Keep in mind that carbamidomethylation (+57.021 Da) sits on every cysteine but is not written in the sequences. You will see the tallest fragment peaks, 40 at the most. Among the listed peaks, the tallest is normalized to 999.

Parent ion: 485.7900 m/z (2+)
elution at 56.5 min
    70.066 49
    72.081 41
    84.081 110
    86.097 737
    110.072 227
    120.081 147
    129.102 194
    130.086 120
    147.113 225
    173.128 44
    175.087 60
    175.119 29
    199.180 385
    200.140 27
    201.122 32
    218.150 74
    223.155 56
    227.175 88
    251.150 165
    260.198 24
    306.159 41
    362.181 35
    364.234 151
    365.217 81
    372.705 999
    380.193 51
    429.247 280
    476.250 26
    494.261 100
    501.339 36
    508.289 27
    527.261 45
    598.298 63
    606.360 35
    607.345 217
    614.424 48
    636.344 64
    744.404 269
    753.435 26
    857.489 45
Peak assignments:
  372.705 y6++
  86.097 imm L/I
  199.180 a2+
  429.247 y7++
  744.404 y6+
  110.072 imm H
  147.113 y1+
  607.345 y5+
  129.102 y1-H2O+
  251.150 internal LH
  364.234 b3+
  120.081 imm F
  130.086 y1-NH3+
  84.081 imm K-NH3
  494.261 y4+
  227.175 b2+
  365.217 y3+
  218.150 y2+
  223.155 internal LH-CO
  380.193 internal HLE
  527.261 internal HLEF
  857.489 y7+
  606.360 b5+
  362.181 internal HLE-H2O
  201.122 y2-NH3+
  200.140 y2-H2O+
  753.435 b6+
  476.250 y4-H2O+
Call: ILHLEFAK, probability 99%
Modifications: none
Molecular formula: C47H75N11O11
Monoisotopic mass: 969.5648 Da
Precursor error: +0.7 ppm
Cleavages seen: 7 of 7
Source protein: Alpha-actinin, sarcomeric (PSYICH_LOCUS5733, A0A9P0CRR4)
Neutral mass: 969.565 Da
Residues the ladder does not order: none

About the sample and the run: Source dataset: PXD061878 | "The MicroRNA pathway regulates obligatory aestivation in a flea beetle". Organism: Psylliodes chrysocephalus. Sample conditions: material: whole body, adult females (pool of 4). Digested with trypsin. MS/MS on Q Exactive, fragmentation by HCD.